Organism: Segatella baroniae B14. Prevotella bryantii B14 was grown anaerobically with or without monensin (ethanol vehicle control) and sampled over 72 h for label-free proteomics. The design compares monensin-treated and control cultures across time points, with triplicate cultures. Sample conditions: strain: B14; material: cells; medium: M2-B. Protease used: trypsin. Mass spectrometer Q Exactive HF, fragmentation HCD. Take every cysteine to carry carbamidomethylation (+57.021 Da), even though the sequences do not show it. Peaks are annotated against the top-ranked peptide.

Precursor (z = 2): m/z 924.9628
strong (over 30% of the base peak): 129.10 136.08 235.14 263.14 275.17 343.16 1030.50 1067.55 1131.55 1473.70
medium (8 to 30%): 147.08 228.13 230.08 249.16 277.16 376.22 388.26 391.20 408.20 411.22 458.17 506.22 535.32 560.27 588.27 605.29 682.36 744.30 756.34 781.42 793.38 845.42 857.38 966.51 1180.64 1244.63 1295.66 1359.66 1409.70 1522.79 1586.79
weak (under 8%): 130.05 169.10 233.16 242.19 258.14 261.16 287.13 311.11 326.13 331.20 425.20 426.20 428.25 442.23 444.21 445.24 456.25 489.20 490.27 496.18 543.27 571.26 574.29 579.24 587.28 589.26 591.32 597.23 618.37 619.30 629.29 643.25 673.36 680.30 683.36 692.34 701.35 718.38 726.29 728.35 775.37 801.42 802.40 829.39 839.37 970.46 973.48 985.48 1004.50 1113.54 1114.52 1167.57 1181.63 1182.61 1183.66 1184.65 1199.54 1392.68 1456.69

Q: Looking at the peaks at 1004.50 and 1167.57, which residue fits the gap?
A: They sit 163.07 apart, and that matches tyrosine (Y) (residue mass 163.06).

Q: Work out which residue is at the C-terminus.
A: It is glutamine (Q).

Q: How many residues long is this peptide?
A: Length: 15 residues.

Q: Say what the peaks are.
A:
m/z 147.08: y1
m/z 275.17: y2
m/z 388.26: y3
m/z 535.32: y4
m/z 682.36: y5
m/z 845.42: y6
m/z 973.48: y7
m/z 1030.50: y8
m/z 1131.55: y9
m/z 1244.63: y10
m/z 1359.66: y11
m/z 1473.70: y12
m/z 1586.79: y13
m/z 263.14: b2
m/z 376.22: b3
m/z 490.27: b4
m/z 605.29: b5
m/z 1004.50: b9
m/z 1167.57: b10
m/z 130.05: y1-NH3
m/z 258.14: y2-NH3
m/z 781.42: y6-CH4SO
m/z 966.51: y8-CH4SO
m/z 1067.55: y9-CH4SO
m/z 1113.54: y9-H2O
m/z 1114.52: y9-NH3
m/z 1180.64: y10-CH4SO
m/z 1295.66: y11-CH4SO
m/z 1409.70: y12-CH4SO
m/z 728.35: y12-H2O 2+
m/z 1522.79: y13-CH4SO
m/z 587.28: b5-H2O
m/z 588.27: b5-NH3
m/z 701.35: b6-NH3
m/z 801.42: b7-H2O
m/z 802.40: b7-NH3
m/z 235.14: a2
m/z 228.13: internal LN
m/z 230.08: internal ND
m/z 233.16: internal FI-CO
m/z 242.19: internal IK
m/z 249.16: internal YL-CO
m/z 261.16: internal FI
m/z 277.16: internal YL
m/z 287.13: internal TGQ
m/z 311.11: internal YM(ox)
m/z 343.16: internal LND
m/z 391.20: internal YLN
m/z 408.20: internal M(ox)FI
m/z 444.21: internal NDIT
m/z 456.25: internal LNDI
m/z 458.17: internal YM(ox)F
m/z 506.22: internal YLND
m/z 571.26: internal YM(ox)FI
m/z 136.08: immonium Y

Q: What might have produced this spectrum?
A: VYLNDITGQYM(ox)FIKQ, confident, 99%

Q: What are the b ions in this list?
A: b2, b3, b4, b5, b9 and b10.

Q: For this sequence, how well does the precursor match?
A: Error in ppm: -0.9 (calculated m/z 924.9637).

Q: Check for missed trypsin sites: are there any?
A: 1, located after K14.

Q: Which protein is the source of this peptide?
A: Outer membrane protein (PBR_0330, D8DXY1), residues 388 to 402.